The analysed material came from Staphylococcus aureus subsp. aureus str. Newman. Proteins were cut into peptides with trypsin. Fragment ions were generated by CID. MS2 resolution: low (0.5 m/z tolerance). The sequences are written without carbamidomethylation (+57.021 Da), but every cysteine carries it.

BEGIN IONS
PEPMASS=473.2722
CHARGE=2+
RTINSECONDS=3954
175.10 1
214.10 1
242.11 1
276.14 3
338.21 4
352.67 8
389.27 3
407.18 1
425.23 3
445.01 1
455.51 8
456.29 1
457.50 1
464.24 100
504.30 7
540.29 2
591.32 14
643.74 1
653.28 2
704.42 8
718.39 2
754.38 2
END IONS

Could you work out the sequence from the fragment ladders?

For precursor m/z 473.2722 and charge 2+: neutral mass 944.530 Da.

The y series goes from the C-terminus, and its starting value is water plus a proton (19.018):
y1 175.10: +156.08 = R
y2 276.14: +101.04 = T
y3 389.27: +113.13 = L/I
y4 504.30: +115.03 = D
y5 591.32: +87.02 = S
y6 704.42: +113.10 = L/I
Gap from the last y ion to MH+: 241.12 = perhaps K/Q + L/I (order unknown)

The steps fix {241.12}LSDLTR, where a mass stands for residues that they leave open. I and L are not distinguished.

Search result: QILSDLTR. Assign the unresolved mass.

The gap of 241.12 is QI, calculated 241.143.
The peptide's calculated mass is 944.529 Da.

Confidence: very strong
Peak labels:
  464.24 precursor-H2O 2+
  591.32 y5
  704.42 y6
  352.67 y6 2+
  504.30 y4
  338.21 b3-NH3
  389.27 y3
  276.14 y2
  425.23 b4-NH3
  653.28 b6-NH3
  175.10 y1